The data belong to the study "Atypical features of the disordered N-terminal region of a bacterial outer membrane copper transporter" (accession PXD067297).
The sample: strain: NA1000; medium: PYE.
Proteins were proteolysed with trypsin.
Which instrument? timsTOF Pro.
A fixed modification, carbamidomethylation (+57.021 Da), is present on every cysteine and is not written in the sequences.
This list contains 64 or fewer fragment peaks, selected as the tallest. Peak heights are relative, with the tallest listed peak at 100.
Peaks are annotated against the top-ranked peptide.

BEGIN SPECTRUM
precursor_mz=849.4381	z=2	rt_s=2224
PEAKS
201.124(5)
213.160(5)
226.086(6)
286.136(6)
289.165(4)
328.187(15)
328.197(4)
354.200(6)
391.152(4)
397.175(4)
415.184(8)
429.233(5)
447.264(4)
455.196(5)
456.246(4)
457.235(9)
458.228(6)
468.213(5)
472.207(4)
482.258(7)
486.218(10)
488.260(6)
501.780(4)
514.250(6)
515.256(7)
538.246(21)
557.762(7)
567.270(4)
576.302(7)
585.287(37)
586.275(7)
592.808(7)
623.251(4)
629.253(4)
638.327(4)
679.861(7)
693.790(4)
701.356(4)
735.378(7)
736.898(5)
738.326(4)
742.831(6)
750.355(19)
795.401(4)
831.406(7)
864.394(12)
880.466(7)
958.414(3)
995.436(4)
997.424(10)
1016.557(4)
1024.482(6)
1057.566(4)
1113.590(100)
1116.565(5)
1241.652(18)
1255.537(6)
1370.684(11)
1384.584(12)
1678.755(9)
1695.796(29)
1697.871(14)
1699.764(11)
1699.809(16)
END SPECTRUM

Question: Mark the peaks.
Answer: 201.124 a_2, 328.187 b_3, 429.233 a_4, 447.264 y_4, 457.235 b_4, 514.250 b_5, 567.270 b_6-H2O, 576.302 y_5, 585.287 b_6, 592.808 y_11^2, 735.378 y_14^2, 1016.557 y_9, 1113.590 y_10, 1241.652 y_12, 1370.684 y_13, 1697.871 precursor

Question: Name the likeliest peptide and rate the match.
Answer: DLVEGAPQNVVENVSK
Match probability: 0.99

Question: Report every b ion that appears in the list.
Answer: b3, b4, b5 and b6.

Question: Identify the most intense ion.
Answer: The peak at m/z 1113.590 is assigned to y_10, which represents the last 10 residues (PQNVVENVSK), charge 1+.